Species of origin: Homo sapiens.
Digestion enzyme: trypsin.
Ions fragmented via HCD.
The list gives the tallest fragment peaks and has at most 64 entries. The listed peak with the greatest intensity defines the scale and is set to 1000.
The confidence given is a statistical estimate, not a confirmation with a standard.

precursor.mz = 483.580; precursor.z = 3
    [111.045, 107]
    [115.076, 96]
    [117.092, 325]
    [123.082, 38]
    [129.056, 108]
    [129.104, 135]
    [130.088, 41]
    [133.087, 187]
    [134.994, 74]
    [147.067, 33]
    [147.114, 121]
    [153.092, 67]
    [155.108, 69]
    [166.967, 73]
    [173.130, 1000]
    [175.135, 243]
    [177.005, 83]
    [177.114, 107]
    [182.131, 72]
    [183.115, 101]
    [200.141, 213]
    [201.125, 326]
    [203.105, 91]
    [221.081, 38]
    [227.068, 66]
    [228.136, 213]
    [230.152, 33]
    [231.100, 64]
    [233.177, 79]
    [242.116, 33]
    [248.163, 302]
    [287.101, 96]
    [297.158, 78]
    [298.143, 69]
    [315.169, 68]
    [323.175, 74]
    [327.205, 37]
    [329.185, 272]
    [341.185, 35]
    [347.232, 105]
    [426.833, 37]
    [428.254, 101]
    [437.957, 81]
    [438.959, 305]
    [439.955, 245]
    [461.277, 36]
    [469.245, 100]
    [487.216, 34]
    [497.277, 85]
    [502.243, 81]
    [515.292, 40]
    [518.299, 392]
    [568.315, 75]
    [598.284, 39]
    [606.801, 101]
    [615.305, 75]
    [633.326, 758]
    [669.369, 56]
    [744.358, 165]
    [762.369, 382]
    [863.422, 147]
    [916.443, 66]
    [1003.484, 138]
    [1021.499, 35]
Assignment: TVQVSATEDGNVTK (confidence 90%)
PTMs: none
Calculated mass: 1447.7155 Da
Explained intensity: 65%
Bond coverage: 12 of 13
Precursor neutral mass: 1447.718 Da
Ion assignments:
    [111.045, 107] (?)
    [115.076, 96] (?)
    [117.092, 325] (?)
    [123.082, 38] (?)
    [129.056, 108] (?)
    [129.104, 135] (y1-H2O)
    [130.088, 41] (y1-NH3)
    [133.087, 187] (?)
    [134.994, 74] (?)
    [147.067, 33] (?)
    [147.114, 121] (y1)
    [153.092, 67] (?)
    [155.108, 69] (?)
    [166.967, 73] (?)
    [173.130, 1000] (a2)
    [175.135, 243] (?)
    [177.005, 83] (?)
    [177.114, 107] (?)
    [182.131, 72] (?)
    [183.115, 101] (b2-H2O)
    [200.141, 213] (int VQ-CO)
    [201.125, 326] (b2)
    [203.105, 91] (int TE-CO)
    [221.081, 38] (?)
    [227.068, 66] (?)
    [228.136, 213] (int VQ)
    [230.152, 33] (y2-H2O)
    [231.100, 64] (int TE)
    [233.177, 79] (?)
    [242.116, 33] (?)
    [248.163, 302] (y2)
    [287.101, 96] (int DGN)
    [297.158, 78] (int QVS-H2O)
    [298.143, 69] (?)
    [315.169, 68] (int QVS)
    [323.175, 74] (?)
    [327.205, 37] (int VQV)
    [329.185, 272] (b3)
    [341.185, 35] (?)
    [347.232, 105] (y3)
    [426.833, 37] (?)
    [428.254, 101] (b4)
    [437.957, 81] (?)
    [438.959, 305] (?)
    [439.955, 245] (?)
    [461.277, 36] (y4)
    [469.245, 100] (?)
    [487.216, 34] (?)
    [497.277, 85] (b5-H2O)
    [502.243, 81] (y10-H2O^2)
    [515.292, 40] (b5)
    [518.299, 392] (y5)
    [568.315, 75] (b6-H2O)
    [598.284, 39] (?)
    [606.801, 101] (?)
    [615.305, 75] (?)
    [633.326, 758] (y6)
    [669.369, 56] (b7-H2O)
    [744.358, 165] (y7-H2O)
    [762.369, 382] (y7)
    [863.422, 147] (y8)
    [916.443, 66] (y9-H2O)
    [1003.484, 138] (y10-H2O)
    [1021.499, 35] (y10)